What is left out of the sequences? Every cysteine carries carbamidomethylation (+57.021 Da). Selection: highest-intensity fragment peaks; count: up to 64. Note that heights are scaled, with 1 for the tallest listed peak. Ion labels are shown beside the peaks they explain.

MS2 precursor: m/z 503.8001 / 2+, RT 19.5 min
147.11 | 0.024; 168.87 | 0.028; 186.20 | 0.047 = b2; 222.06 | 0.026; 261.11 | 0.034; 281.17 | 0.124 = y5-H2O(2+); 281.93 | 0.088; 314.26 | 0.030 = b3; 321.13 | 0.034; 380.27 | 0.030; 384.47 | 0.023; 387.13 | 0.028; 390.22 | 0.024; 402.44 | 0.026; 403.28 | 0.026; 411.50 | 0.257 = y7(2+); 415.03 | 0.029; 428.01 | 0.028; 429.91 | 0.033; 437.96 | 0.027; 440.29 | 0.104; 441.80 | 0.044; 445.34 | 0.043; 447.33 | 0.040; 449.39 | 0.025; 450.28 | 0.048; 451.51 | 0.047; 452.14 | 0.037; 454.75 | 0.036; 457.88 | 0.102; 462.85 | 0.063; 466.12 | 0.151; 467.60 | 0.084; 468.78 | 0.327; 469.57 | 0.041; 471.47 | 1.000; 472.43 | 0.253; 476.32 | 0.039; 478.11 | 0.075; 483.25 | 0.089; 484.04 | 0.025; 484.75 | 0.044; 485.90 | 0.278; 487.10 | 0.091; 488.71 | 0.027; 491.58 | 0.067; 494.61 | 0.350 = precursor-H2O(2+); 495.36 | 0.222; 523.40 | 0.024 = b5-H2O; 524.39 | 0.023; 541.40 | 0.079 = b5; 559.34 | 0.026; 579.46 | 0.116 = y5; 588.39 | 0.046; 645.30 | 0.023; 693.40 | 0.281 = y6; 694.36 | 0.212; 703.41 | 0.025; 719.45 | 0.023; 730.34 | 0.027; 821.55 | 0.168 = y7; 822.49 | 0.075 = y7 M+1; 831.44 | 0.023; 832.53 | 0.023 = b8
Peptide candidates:
#1 GKKNIFSGR (99%)
Order not shown by the fragments: G1-K2, F6-G8

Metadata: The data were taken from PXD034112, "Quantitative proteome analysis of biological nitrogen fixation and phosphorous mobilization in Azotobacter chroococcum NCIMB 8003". The sample: organism: Azotobacter chroococcum; strain: NCIMB 8003; material: cells. Peptides were produced with trypsin as the protease. MS instrument: Orbitrap Fusion | fragmentation: CID. The fragment scans are low resolution (about ±0.5 m/z).